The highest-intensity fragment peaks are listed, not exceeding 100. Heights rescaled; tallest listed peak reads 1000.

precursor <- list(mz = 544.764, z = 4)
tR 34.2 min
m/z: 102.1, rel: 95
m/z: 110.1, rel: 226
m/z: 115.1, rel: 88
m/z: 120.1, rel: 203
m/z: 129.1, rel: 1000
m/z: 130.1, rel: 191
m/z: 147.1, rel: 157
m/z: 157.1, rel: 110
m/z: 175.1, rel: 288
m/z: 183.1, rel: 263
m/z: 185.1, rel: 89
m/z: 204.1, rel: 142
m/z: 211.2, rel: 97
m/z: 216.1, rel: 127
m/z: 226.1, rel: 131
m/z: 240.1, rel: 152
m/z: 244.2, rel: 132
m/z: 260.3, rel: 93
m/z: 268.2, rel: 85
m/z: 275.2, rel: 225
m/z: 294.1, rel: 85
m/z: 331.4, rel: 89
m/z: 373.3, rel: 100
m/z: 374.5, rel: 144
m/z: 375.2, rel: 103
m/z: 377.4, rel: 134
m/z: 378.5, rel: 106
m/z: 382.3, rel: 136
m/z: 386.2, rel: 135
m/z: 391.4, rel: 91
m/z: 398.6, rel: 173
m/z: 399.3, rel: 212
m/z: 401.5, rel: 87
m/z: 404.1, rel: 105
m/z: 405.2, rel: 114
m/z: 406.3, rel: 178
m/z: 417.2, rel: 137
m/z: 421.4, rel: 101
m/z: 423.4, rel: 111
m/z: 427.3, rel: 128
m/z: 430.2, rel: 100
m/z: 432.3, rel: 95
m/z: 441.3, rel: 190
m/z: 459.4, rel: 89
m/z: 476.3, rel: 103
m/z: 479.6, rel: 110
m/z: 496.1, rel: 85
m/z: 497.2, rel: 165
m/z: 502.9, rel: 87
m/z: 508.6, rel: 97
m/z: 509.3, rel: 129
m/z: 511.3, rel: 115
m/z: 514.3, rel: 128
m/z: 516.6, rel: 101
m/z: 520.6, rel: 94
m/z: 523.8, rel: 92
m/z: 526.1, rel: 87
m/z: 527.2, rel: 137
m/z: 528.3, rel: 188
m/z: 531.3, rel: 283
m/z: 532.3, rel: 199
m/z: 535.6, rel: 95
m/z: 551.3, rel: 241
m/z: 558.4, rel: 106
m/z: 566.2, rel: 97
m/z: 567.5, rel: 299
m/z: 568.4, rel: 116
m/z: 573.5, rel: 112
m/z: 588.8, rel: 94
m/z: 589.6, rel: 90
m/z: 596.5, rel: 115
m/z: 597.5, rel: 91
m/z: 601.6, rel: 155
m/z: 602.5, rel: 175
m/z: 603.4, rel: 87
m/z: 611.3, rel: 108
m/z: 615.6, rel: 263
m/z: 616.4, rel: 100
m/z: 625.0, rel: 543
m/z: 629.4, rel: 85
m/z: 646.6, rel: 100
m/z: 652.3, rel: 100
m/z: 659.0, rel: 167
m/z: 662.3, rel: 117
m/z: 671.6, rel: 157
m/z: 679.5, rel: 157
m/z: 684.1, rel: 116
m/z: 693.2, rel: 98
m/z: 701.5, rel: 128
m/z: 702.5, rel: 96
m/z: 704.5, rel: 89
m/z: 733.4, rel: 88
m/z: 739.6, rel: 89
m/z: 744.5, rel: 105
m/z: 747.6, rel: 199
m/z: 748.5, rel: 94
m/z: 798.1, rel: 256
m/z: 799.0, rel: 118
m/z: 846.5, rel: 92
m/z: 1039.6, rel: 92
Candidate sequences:
  NEKPLTSDDHC[+57.0215]SLKFEAGK [99%]
PTMs: carbamidomethylation on C11 | Elemental formula: C92H146N26O33S | Calculated monoisotopic mass: 2175.0266 Da | Intensity explained: 24% | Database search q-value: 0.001 | From protein: Myomesin-1 (Myom1, Q62234) | Location: 1591-1609 | Order taken from the database: N1-E2, K3-L5, S7-D8, C11-L13
Peak annotations:
ion	m/z
immonium H	110.1
immonium F	120.1
y(1)-H2O	129.1
y(1)	147.1
y(2)	204.1
a(2)	216.1
b(2)	244.2
y(3)	275.2
y(4)	404.1
y(5)	551.3
y(10)^2+	588.8
y(11)^2+	646.6
y(6)	679.5
y(13)^2+	747.6
y(14)^2+	798.1
y(9)	1039.6

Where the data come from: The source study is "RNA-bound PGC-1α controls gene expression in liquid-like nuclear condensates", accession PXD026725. The sample was sourced from Mus musculus. The study asks how the C-terminal domain of the transcriptional coactivator PGC-1α binds RNA and assembles protein complexes in muscle cells. Recombinant His-tagged PGC-1α CTD was used to pull down interacting proteins from C2C12 myotube nuclear extracts, with or without RNase treatment, against no-bait controls; TMT proteomics was also performed. Digestion enzyme: trypsin. Fragments were measured at unit resolution, so match them within 0.5 m/z.